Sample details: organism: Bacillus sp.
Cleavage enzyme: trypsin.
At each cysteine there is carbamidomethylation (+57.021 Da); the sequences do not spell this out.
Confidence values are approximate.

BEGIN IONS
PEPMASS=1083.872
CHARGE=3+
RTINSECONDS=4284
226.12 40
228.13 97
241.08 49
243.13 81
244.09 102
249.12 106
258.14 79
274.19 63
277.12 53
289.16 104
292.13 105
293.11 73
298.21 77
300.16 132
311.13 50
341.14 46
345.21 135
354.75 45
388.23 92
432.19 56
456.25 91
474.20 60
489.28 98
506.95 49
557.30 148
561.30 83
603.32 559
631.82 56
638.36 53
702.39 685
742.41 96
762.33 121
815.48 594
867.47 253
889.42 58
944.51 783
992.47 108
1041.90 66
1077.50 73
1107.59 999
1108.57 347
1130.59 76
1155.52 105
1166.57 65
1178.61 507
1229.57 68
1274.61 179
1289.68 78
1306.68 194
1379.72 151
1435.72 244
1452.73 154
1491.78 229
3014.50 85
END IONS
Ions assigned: 289.16 is y2 +NR; 388.23 is y3 +V; 489.28 is y4 +T; 603.32 is y5 +N; 702.39 is y6 +V; 815.48 is y7 +I; 944.51 is y8 +E; 1107.59 is y9 +Y; 1178.61 is y10 +A; 1306.68 is y11 +Q; 1435.72 is y12 +E; 298.21 is b3 +IAL; 867.47 is b8; 1452.73 is b13; 1274.61 is b22^2; 226.12 is internal-PQ; 243.13 is internal-LE; 249.12 is internal-TF; 277.12 is internal-EF; 293.11 is internal-YE
Ranked matches:
* IALEFVGHPQCTVNTFEQAYEIVNTVNR: 0.99
Formula: C144H221N39O45S; Theoretical neutral mass: 3248.5924 Da; Intensity explained: 65%; Observed mass: 3248.594 Da